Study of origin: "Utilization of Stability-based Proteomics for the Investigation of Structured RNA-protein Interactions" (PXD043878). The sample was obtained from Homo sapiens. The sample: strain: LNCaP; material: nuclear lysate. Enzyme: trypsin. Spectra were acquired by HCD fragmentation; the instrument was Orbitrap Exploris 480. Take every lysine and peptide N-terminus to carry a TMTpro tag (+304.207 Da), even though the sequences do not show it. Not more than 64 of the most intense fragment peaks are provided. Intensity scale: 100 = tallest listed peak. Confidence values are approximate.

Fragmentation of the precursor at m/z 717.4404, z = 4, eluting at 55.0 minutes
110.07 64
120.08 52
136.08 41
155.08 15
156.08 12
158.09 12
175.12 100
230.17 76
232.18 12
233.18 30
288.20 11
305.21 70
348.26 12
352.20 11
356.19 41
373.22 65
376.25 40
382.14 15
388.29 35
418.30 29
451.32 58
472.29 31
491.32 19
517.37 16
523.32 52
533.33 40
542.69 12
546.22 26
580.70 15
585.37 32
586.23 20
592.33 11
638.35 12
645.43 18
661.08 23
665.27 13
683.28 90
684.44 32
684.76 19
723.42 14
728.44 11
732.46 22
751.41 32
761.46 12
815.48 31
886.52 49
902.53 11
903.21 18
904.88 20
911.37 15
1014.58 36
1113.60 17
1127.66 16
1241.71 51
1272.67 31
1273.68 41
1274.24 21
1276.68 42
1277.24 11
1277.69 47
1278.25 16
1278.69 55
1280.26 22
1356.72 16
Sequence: LDLKKDNIQAMVIVPTR - 0.99
Elemental formula: C110[13C]21H227N27[15N]6O34S | Precursor error: +1.0 ppm | Explained intensity: 38% | Protein: Probable ATP-dependent RNA helicase DDX6 (DDX6, P26196) | Neutral mass: 2865.732 Da | Residues whose order the peaks leave open: L3-K5, P15-T16
Annotated peaks: 175.12 y1; 373.22 y3; 472.29 y4; 585.37 y5; 684.44 y6; 815.48 y7; 886.52 y8; 1014.58 y9; 1127.66 y10; 1241.71 y11; 1356.72 y12; 418.30 b1; 533.33 b2; 542.69 b6^3+; 580.70 b7^3+; 661.08 b9^3+; 684.76 b10^3+; 728.44 b11^3+; 761.46 b12^3+; 158.09 y1-NH3; 356.19 y3-NH3; 305.21 intact tag